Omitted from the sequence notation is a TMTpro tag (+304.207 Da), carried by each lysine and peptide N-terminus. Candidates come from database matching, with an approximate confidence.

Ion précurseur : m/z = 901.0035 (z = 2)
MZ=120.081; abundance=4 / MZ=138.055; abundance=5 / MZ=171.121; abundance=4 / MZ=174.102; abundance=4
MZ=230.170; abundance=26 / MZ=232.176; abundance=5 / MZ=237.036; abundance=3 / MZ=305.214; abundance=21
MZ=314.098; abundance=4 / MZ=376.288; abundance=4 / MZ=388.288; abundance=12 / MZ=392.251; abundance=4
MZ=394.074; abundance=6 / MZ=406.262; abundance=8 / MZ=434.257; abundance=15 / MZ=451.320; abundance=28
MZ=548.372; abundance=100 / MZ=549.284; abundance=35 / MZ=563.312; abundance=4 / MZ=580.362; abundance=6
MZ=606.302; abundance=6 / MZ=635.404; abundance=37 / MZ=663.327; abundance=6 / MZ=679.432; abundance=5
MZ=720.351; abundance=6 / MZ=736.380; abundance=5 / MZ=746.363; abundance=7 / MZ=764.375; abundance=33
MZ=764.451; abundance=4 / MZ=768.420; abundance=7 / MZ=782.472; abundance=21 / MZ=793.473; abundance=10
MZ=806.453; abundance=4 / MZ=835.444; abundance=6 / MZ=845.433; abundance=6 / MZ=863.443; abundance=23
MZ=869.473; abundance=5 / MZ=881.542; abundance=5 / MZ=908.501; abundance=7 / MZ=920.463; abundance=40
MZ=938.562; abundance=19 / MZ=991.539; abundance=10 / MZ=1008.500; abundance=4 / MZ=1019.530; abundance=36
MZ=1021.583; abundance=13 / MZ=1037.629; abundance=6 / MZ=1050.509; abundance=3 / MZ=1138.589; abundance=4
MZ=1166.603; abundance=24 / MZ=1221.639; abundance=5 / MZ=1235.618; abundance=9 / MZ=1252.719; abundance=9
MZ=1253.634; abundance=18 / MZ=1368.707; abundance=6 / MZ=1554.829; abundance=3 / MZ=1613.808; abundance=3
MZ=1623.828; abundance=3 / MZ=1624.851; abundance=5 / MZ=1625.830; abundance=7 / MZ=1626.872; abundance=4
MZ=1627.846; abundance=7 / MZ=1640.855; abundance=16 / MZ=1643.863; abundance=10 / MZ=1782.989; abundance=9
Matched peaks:
immonium F 120.081
cleaved tag 305.214
a1 406.262
b1 434.257
y1 451.320
y2 548.372
b2 549.284
b3 606.302
y3 635.404
b4 663.327
a5 736.380
b5-H2O 746.363
b5 764.375
y4 782.472
a6 835.444
b6-H2O 845.433
b6 863.443
y5 881.542
b7 920.463
y6 938.562
a8 991.539
b8 1019.530
y7 1037.629
b9 1166.603
b10-H2O 1235.618
y10 1252.719
b10 1253.634
Rank 1: EDGGTVGVFSPK - 0.99
Mods: only the fixed ones; Elemental formula: C68[13C]14H131N15[15N]4O25; Monoisotopic mass: 1799.9915 Da; Mass error: +0.5 ppm; Bonds covered: 11 of 11; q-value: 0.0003; Source protein: Kinesin-like protein KIF1C (Kif1c, O35071); Taxon: Mus musculus; Residues whose order the peaks leave open: none

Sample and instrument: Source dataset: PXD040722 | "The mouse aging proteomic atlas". Organism of origin: Mus musculus. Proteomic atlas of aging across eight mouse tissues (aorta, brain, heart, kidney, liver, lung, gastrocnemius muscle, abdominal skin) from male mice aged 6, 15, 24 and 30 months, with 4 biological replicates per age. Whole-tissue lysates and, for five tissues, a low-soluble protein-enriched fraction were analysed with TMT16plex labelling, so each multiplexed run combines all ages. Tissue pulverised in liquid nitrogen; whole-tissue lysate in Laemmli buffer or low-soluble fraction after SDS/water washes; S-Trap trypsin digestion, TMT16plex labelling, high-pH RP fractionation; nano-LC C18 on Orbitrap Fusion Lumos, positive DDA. Proteins were cut into peptides with trypsin. Acquisition was done on Orbitrap Fusion Lumos.